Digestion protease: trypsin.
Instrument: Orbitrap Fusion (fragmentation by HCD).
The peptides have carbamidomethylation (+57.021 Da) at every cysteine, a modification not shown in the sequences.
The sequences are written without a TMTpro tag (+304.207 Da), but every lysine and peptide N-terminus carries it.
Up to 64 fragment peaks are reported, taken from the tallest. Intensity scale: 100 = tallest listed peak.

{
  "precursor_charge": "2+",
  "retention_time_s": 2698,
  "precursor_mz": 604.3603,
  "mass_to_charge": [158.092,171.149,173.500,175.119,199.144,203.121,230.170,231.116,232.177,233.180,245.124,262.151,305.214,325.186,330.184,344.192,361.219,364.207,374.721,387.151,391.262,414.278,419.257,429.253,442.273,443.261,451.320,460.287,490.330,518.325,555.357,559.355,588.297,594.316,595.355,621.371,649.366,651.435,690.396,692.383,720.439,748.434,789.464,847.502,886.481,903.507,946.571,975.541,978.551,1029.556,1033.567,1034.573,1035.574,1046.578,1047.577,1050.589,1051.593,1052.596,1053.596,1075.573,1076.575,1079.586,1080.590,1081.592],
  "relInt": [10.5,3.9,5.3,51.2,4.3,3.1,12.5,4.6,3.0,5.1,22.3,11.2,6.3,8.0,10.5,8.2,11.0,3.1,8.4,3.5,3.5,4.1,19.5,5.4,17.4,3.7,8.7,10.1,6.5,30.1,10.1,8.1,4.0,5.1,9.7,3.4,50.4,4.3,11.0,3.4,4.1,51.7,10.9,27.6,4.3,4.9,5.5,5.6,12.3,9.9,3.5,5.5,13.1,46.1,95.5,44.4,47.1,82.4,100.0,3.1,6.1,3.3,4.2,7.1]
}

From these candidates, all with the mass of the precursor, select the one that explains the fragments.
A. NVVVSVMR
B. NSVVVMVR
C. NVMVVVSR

Option C: NVMVVVSR.

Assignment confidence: near certain
Assigned peaks: b4 748.434 | y1 175.119 | b3 649.366 | b2 518.325 | b5 847.502 | y2-NH3 245.124 | b1 419.257 | y4-H2O 442.273 | y2 262.151 | y3 361.219 | y6 690.396 | y7 789.464 | y1-NH3 158.092 | int(VMV) 330.184 | y4 460.287 | precursor-H2O++ 595.355 | y3-NH3 344.192 | y5 559.355 | a2 490.330 | intact tag 305.214 | b6 946.571 | int(VMVV) 429.253 | a4 720.439 | y4-NH3 443.261 | a1 391.262 | a3 621.371